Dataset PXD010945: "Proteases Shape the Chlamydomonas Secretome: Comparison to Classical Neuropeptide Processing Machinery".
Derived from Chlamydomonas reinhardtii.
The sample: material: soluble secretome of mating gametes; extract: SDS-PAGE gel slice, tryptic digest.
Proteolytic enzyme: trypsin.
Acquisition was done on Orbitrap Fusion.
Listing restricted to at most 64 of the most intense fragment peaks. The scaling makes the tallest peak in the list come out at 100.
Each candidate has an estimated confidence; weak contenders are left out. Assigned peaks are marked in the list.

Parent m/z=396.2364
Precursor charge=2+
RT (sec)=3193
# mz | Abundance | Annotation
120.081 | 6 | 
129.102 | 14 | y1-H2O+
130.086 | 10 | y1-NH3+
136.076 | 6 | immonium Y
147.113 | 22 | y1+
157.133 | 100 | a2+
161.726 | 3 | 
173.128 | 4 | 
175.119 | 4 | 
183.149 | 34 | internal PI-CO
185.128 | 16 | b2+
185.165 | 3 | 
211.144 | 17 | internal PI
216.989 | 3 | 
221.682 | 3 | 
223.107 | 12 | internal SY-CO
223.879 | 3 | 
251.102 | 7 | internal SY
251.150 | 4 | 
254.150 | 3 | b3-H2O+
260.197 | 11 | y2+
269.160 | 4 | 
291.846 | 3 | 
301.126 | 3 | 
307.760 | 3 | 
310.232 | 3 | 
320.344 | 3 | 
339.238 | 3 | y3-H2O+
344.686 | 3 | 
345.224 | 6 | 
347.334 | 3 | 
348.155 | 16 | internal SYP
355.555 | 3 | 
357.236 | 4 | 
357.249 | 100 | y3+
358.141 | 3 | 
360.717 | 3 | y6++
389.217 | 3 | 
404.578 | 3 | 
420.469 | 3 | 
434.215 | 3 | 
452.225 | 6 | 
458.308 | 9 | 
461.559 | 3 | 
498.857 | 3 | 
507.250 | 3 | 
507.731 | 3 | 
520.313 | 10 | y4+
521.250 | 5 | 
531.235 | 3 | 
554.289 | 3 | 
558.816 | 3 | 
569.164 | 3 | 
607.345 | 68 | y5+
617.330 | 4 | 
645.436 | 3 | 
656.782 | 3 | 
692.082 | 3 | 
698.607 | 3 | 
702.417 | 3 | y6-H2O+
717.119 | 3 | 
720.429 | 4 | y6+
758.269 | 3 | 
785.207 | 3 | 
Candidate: ALSYPIK
Assignment confidence: 99%
Other contenders: none
Mods: none | Chemical formula: C38H62N8O10 | Intensity explained: 76% | Measured neutral mass: 790.458 Da | Stretches of unproven order: none